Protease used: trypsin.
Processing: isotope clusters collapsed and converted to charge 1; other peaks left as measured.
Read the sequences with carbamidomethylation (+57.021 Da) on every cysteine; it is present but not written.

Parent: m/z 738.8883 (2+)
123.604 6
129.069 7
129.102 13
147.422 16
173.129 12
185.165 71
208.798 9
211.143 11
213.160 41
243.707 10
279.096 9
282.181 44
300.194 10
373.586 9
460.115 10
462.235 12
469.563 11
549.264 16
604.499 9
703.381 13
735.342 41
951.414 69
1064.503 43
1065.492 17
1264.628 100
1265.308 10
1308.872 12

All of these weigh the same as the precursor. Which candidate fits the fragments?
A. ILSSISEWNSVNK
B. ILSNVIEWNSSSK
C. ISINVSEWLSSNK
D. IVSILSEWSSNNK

Answer: D
Count the b and y ions that match: 0 for A, 0 for B, 0 for C and 8 for D.

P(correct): 0.99
Assigned peaks:
462.235  y4
549.264  y5
735.342  y6
951.414  y8
1064.503  y9
1264.628  y11
213.160  b2
300.194  b3
129.102  y1-H2O
282.181  b3-H2O
185.165  a2